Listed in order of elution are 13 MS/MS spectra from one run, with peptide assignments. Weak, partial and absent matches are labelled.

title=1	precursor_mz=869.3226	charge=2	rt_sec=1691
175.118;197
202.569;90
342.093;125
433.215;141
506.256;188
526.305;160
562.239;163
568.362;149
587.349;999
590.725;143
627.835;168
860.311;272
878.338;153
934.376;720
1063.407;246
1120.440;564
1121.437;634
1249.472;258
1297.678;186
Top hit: QDDEEGEGGEEEEER via the M+1 peak
How sure: highly likely, 90%
Lower-ranked matches: none
Theoretical neutral mass: 1735.6293 Da | Observed mass: 1736.631 Da (M+1 peak) | Residues whose order the peaks leave open: Q1-E4, G8-E11
Matched peaks:
175.118,y1
342.093,b3-NH3
562.239,y4
860.311,prec-NH3++
934.376,y8
1063.407,y9
1120.440,y10
1121.437,y10 13C
1249.472,y11

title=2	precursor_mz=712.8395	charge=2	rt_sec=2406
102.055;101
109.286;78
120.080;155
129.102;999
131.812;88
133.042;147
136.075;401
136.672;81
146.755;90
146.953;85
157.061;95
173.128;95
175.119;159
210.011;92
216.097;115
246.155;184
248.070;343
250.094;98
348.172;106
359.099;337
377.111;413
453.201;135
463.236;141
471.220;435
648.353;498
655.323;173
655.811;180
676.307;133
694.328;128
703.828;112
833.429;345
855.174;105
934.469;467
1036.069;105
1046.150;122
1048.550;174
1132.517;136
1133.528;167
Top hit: C[+57.0215]SELTQEIC[+57.0215]RK via the M+1 peak
How sure: almost certain, 99%
Lower-ranked matches: none
Theoretical neutral mass: 1422.6595 Da | Observed mass: 1423.664 Da (M+1 peak) | Residues whose order the peaks leave open: C1-S2, Q6-I8, C9-K11
Matched peaks:
102.055,immonium E
129.102,y1-H2O
133.042,a1
248.070,b2
359.099,b3-H2O
377.111,b3
463.236,y3
703.828,prec-NH3++
833.429,y6
934.469,y7

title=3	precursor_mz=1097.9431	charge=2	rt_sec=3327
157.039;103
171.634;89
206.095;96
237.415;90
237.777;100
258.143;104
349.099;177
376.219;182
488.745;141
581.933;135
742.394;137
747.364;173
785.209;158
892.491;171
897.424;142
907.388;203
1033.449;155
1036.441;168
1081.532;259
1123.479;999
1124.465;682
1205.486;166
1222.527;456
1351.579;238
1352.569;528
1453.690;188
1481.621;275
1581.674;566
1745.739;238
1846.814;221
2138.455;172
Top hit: MGC[+57.0215]TYTEEVSEC[+57.0215]NQETQK via the M+1 peak
How sure: almost certain, 99%
Lower-ranked matches: none
Theoretical neutral mass: 2192.8660 Da | Observed mass: 2193.872 Da (M+1 peak) | Residues whose order the peaks leave open: M1-C3, T4-Y5, T6-E7, N13-E15, T16-K18
Matched peaks:
258.143,y2-NH3
349.099,b3
376.219,y3
747.364,y6
907.388,y7
1036.441,y8
1123.479,y9
1205.486,y10-NH3
1222.527,y10
1351.579,y11
1581.674,y13

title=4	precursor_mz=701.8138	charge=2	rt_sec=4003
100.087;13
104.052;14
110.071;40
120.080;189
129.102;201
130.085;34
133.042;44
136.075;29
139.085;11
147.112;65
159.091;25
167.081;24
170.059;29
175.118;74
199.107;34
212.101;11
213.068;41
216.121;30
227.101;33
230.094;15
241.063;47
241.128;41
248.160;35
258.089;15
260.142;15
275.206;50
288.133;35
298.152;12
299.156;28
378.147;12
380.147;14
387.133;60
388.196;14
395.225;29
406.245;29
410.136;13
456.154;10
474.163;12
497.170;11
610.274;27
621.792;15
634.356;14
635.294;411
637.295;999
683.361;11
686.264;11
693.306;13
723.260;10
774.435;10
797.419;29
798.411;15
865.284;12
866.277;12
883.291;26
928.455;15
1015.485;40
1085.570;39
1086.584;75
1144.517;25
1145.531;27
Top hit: C[+57.0215]PESMYDIMKK via the M+1 peak
How sure: almost certain, 99%
Lower-ranked matches: none
Theoretical neutral mass: 1400.6138 Da | Observed mass: 1401.613 Da (M+1 peak) | Residues whose order the peaks leave open: C1-P2
Matched peaks:
104.052,immonium M
129.102,y1-H2O
130.085,y1-NH3
133.042,a1
136.075,immonium Y
147.112,y1
230.094,a2
258.089,b2
275.206,y2
387.133,b3
406.245,y3
456.154,b4-H2O
474.163,b4
634.356,y5
797.419,y6
865.284,b7-H2O
883.291,b7
928.455,y7
1015.485,y8
1144.517,y9

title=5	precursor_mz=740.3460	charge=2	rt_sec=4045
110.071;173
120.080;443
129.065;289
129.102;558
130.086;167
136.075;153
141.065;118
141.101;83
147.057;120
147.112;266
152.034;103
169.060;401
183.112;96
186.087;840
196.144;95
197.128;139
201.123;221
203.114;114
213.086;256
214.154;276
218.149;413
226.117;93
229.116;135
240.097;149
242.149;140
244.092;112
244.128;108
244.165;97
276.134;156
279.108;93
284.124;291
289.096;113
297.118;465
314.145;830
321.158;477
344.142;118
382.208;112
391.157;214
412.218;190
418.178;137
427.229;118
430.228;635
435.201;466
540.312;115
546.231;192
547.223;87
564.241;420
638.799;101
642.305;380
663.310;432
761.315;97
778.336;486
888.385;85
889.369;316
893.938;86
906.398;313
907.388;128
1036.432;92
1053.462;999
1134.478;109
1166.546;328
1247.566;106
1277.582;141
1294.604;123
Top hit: GQQIFQDVENC[+71.0371]K
How sure: more likely than not, 75%
Lower-ranked matches: none
Observed mass: 1478.677 Da
Matched peaks:
120.080,immonium F
129.102,y1-H2O
130.086,y1-NH3
147.112,y1
169.060,b2-NH3
186.087,b2
201.123,int. VE-CO
214.154,int. QI-CO
229.116,int. VE
242.149,int. QI
244.092,int. QD
276.134,int. FQ
289.096,int. NC[+71.0371]
297.118,b3-NH3
314.145,b3
321.158,y2
344.142,int. DVE
391.157,int. FQD
418.178,y3-NH3
427.229,b4
435.201,y3
546.231,y4-H2O
564.241,y4
638.799,y10-H2O++
663.310,y5
761.315,y6-NH3
778.336,y6
888.385,y7-H2O
889.369,y7-NH3
906.398,y7
1036.432,y8-NH3
1053.462,y8
1166.546,y9
1277.582,y10-NH3
1294.604,y10

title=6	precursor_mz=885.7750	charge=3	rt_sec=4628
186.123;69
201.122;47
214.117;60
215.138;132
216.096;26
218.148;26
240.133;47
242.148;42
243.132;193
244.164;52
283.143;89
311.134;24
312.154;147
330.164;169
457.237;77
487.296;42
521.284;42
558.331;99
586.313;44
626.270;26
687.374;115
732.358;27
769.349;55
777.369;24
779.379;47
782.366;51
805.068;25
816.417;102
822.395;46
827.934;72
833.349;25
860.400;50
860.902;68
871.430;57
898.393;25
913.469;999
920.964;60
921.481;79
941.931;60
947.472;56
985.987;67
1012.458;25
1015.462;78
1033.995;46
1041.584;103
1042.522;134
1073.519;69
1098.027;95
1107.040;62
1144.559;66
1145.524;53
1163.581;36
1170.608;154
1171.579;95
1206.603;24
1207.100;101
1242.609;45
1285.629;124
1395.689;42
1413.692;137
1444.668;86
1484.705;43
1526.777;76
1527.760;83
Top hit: LESLQ[+0.9840]NEADKLQDEKPEEAQAIR
How sure: more likely than not, 70%
Lower-ranked matches: LESLQNEADKLQDEKPEEAQAIR via the M+1 peak (less likely, 15%); LESLQN[+0.9840]EADKLQDEKPEEAQAIR (less likely, 10%)
Observed mass: 2654.303 Da
Matched peaks (first sequence):
201.122,int. SL
215.138,a2
242.148,int. LQ
243.132,b2
312.154,b3-H2O
330.164,b3
457.237,y8++
487.296,y4
521.284,y9++
558.331,y5
626.270,int. PEEAQA
687.374,y6
816.417,y7
827.934,y14++
913.469,y8
920.964,y16++
1033.995,y18-NH3++
1042.522,y18++
1098.027,y19-H2O++
1107.040,y19++
1163.581,y20++
1170.608,y10
1207.100,y21++
1242.609,b11
1285.629,y11
1395.689,y12-H2O
1413.692,y12
1526.777,y13

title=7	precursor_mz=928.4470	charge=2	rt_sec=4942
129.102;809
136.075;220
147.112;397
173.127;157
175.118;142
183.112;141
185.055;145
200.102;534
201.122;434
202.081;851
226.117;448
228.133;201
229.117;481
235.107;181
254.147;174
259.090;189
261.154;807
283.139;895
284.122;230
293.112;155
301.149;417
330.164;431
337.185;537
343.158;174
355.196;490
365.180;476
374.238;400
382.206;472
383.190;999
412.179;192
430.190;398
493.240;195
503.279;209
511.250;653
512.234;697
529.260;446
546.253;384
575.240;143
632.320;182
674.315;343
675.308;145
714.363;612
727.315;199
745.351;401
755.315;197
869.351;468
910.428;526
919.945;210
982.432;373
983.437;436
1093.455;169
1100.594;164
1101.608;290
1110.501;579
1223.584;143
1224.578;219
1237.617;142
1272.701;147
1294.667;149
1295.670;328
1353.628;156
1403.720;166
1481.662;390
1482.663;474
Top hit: SNLDMGHNLQLEELNK via the M+1 peak
How sure: highly likely, 90%
Lower-ranked matches: none
Theoretical neutral mass: 1853.8942 Da | Observed mass: 1854.879 Da (M+1 peak) | Residues whose order the peaks leave open: S1-N2, L3-D4, G6-H7
Matched peaks:
129.102,y1-H2O
147.112,y1
185.055,b2-NH3
202.081,b2
261.154,y2
343.158,int. NLD
374.238,y3
412.179,b4-H2O
430.190,b4
503.279,y4
632.320,y5
727.315,a7
755.315,b7
869.351,b8
982.432,b9
983.437,b9 13C
1100.594,y9
1110.501,b10
1223.584,b11
1224.578,b11 13C
1294.667,y11
1295.670,y11 13C
1481.662,b13
1482.663,b13 13C

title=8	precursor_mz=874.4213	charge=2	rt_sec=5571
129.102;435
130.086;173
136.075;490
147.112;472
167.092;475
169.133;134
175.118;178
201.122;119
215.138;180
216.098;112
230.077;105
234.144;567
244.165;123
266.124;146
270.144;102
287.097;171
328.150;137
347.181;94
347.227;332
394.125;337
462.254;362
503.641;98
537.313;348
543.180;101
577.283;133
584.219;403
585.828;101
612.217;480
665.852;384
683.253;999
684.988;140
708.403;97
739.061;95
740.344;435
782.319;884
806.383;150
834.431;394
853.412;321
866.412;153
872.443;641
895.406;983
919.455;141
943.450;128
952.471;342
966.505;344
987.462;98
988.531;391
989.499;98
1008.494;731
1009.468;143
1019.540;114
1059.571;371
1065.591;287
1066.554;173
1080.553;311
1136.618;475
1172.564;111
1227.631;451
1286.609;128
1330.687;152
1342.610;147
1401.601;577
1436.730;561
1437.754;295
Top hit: DNGMH[+57.0215]AVIIYDDLSK
How sure: more likely than not, 75%
Lower-ranked matches: none
Observed mass: 1746.828 Da
Matched peaks:
129.102,y1-H2O
130.086,y1-NH3
136.075,immonium Y
147.112,y1
201.122,int. LS
230.077,b2
234.144,y2
266.124,int. H[+57.0215]A
287.097,b3
347.227,y3
394.125,int. YDD
462.254,y4
577.283,y5
584.219,a5
612.217,b5
665.852,y11++
683.253,b6
740.344,y6
782.319,b7
895.406,b8
966.505,y8
1008.494,b9
1065.591,y9
1136.618,y10
1330.687,y11
1401.601,b12

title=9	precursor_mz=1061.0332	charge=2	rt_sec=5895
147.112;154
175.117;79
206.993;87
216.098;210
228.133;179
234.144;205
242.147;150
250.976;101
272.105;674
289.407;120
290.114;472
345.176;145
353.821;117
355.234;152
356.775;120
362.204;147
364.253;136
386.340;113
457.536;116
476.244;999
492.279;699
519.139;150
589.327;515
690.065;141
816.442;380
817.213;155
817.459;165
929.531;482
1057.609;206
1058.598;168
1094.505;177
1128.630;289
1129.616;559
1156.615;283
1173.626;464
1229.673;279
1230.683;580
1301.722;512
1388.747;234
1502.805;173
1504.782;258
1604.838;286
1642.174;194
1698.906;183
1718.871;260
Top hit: ASMLNTDSATAQ[+0.9840]LNLINQSK
How sure: about even, 50%
Lower-ranked matches: ASMLN[+0.9840]TDSATAQLNLINQSK (less likely, 25%); ASMLNTDSATAQLNLINQSK via the M+1 peak (less likely, 20%)
Observed mass: 2120.052 Da
Matched peaks (first sequence):
147.112,y1
216.098,int. NT
228.133,int. LN
234.144,y2
272.105,b3-H2O
290.114,b3
345.176,y3-NH3
362.204,y3
476.244,y4
589.327,y5
816.442,y7
929.531,y8
1058.598,y9
1129.616,y10
1230.683,y11
1301.722,y12
1388.747,y13
1604.838,y15
1718.871,y16

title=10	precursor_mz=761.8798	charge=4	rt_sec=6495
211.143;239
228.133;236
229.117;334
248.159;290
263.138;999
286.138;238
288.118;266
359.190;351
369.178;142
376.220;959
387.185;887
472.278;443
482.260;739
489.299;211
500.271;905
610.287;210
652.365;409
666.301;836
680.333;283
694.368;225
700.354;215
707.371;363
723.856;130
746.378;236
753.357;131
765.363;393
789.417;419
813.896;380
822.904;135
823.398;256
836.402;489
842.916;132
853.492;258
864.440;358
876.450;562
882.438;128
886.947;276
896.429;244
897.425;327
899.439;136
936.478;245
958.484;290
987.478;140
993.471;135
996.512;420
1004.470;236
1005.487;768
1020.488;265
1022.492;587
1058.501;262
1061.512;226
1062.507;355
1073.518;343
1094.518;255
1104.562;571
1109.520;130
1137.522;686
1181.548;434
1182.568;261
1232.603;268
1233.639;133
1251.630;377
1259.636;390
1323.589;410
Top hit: NLKENFFHSEISPTFFVESHYIGATK via the M+2 peak
How sure: almost certain, 99%
Lower-ranked matches: none
Theoretical neutral mass: 3041.4923 Da | Observed mass: 3043.490 Da (M+2 peak) | Residues whose order the peaks leave open: N1-L2, K3-F6, F7-I11, P13-T14, G23-A24, T25-K26
Matched peaks:
228.133,b2
248.159,y2
286.138,int. SPT
359.190,y4-NH3
376.220,y4
472.278,y5-NH3
489.299,y5
652.365,y6
680.333,b11++
723.856,b12++
746.378,b6
789.417,y7
813.896,b14-H2O++
822.904,b14++
876.450,y8
896.429,b15++
987.478,y9-H2O
1005.487,y9
1104.562,y10
1233.639,y11-H2O
1251.630,y11

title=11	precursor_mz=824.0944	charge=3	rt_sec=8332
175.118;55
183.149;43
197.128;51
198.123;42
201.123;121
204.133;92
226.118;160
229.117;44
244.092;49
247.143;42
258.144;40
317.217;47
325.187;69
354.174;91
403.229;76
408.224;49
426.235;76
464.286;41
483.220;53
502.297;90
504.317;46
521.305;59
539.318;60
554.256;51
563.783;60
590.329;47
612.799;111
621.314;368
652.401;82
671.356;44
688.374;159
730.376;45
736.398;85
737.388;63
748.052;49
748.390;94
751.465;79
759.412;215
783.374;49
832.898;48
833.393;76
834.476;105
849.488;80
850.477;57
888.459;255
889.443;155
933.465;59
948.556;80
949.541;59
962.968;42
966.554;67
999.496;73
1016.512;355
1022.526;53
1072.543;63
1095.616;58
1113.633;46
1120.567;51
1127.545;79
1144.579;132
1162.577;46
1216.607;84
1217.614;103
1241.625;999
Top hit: DLPTYKDNDFIRDEAVLFLGK via the M+1 peak
How sure: more likely than not, 75%
Lower-ranked matches: none
Observed mass: 2469.261 Da (M+1 peak)
Matched peaks:
201.123,a2
204.133,y2
229.117,b2
317.217,y3
464.286,y4
833.393,b7
1072.543,y18++

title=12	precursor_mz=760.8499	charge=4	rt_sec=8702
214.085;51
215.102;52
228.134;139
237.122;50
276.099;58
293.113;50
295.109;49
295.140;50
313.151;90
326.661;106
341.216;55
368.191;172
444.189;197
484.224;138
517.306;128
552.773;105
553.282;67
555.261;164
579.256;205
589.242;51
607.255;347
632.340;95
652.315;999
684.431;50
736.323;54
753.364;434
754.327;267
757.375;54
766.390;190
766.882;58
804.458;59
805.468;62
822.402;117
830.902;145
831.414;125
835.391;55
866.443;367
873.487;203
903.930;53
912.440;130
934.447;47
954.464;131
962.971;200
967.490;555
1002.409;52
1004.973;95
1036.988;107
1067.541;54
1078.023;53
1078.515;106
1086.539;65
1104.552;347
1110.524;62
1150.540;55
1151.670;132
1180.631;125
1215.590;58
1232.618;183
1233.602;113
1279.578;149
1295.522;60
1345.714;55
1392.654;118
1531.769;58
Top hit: DVPASGMYFM[+15.9949]TYEWLQHTLTPAGHDR via the M+1 peak
How sure: about even, 50%
Lower-ranked matches: DVPASGM[+15.9949]YFMTYEWLQHTLTPAGHDR via the M+1 peak (about even, 45%)
Too few site-determining ions to place the modification firmly.
Observed mass: 3039.370 Da (M+1 peak)
Matched peaks (first sequence):
215.102,b2
276.099,int. SGM
293.113,int. YE
295.109,int. MY
313.151,int. PASG
326.661,y6++
444.189,int. PASGM
484.224,y4
552.773,y10++
555.261,y5
607.255,int. PASGMY
652.315,y6
753.364,y7
757.375,y13-H2O++
766.390,y13++
822.402,y14-NH3++
830.902,y14++
866.443,y8
903.930,y15-NH3++
912.440,y15++
954.464,y16-NH3++
962.971,y16++
967.490,y9
1086.539,y10-H2O
1104.552,y10
1215.590,y11-NH3
1232.618,y11
1531.769,y13

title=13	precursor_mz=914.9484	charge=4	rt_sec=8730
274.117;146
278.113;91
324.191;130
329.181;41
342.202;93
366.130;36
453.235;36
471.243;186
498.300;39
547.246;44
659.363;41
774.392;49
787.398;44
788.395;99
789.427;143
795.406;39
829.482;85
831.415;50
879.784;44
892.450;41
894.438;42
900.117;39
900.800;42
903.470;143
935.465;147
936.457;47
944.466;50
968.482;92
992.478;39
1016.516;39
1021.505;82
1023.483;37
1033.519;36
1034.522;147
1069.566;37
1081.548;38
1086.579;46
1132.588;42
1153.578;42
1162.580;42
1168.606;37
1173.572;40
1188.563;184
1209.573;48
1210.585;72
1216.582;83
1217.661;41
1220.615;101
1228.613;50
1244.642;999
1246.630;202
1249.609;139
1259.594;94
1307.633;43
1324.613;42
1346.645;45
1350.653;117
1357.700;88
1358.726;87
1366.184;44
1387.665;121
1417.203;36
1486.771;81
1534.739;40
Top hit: GGYFGISAATGGLADDHDVLAFLTHSLHDGEQLAAK via the M+2 peak
How sure: about even, 60%
Lower-ranked matches: none
Observed mass: 3655.764 Da (M+2 peak)
Matched peaks:
278.113,b3
659.363,y6
831.415,y8
944.466,y27+++
968.482,y9
1081.548,y10
1168.606,y11
1216.582,y22++

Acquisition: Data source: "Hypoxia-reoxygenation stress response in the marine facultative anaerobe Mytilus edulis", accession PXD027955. Material from Mytilus edulis was analysed. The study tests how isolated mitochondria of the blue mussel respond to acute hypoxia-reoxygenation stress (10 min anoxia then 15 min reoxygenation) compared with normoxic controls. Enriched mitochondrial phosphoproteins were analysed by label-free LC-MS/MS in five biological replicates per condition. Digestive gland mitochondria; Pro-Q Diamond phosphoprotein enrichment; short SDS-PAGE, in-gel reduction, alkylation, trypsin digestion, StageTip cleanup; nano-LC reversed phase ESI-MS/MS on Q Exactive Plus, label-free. The sample: material: digestive gland mitochondria; extract: phosphoprotein enrichment; treatment: hypoxia-reoxygenation (10 min anoxia, 15 min reoxygenation). Cleaved with trypsin.